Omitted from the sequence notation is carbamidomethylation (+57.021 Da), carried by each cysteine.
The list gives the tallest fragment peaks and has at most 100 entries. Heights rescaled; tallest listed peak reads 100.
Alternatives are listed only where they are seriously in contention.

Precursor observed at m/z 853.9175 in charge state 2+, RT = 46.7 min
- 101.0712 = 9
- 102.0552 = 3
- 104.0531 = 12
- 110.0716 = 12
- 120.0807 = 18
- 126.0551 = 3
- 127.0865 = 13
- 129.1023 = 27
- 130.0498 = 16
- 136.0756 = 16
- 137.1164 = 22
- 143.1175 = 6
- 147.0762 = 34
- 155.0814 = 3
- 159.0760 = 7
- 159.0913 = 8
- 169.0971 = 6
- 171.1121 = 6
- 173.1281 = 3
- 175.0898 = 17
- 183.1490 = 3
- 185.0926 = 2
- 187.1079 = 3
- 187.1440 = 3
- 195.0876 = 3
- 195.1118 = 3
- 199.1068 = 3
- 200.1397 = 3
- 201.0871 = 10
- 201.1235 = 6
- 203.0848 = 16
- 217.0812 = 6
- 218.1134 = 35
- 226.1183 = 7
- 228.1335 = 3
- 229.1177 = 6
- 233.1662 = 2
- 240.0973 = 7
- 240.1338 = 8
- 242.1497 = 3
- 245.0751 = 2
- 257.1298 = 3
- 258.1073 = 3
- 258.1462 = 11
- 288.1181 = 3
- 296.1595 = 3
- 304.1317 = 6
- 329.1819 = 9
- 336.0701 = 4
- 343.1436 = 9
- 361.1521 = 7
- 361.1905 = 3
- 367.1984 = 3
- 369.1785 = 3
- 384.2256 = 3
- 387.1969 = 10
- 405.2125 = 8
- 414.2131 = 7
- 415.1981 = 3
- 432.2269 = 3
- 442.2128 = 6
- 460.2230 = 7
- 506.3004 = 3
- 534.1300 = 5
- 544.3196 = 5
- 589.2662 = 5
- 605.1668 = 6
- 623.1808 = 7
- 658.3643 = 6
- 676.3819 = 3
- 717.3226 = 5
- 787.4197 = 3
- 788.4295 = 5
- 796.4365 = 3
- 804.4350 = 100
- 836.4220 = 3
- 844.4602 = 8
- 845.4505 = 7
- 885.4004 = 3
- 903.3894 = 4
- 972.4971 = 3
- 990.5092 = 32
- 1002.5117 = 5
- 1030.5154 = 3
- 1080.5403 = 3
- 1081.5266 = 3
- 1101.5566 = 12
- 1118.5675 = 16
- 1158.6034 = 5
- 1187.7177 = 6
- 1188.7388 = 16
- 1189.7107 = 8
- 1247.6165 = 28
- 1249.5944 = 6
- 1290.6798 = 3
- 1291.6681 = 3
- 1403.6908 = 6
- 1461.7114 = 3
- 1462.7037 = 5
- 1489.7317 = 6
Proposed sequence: AMTGVEQWPYRAVAQ [99%]
Chemical formula: C76H115N21O22S
Intensity explained: 61%
Bonds covered: 10 of 14
From protein: T-complex protein 1 subunit gamma (CCT3, P49368)
Residues the ladder does not order: A1-M2, P9-Y10, R11-V13
Fragment annotation:
101.0712 imm. Q
102.0552 imm. E
104.0531 imm. M
130.0498 y1-NH3
136.0756 imm. Y
143.1175 internal AV-CO
147.0762 y1
159.0760 internal TG
159.0913 imm. W
171.1121 internal AV
175.0898 a2
201.0871 y2-NH3
201.1235 internal VE-CO
203.0848 b2
218.1134 y2
229.1177 internal VE
240.0973 internal EQ-H2O
240.1338 internal TGV-H2O
242.1497 internal AVA
258.1073 internal EQ
258.1462 internal TGV
304.1317 b3
343.1436 b4-H2O
361.1521 b4
432.2269 a5
442.2128 b5-H2O
460.2230 b5
544.3196 y5
589.2662 b6
658.3643 internal PYRAVA
717.3226 b7
787.4197 y7-NH3
804.4350 y7
885.4004 b8-H2O
903.3894 b8
990.5092 y8
1101.5566 y9-NH3
1118.5675 y9
1247.6165 y10
1403.6908 y12
1489.7317 b13

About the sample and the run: Taxon: Homo sapiens. Recorded for this sample: material: cell lysate; method: SILAC, Q Exactive; silac pair: MCF-10A vs MCF-7. Fragment ions were generated by HCD.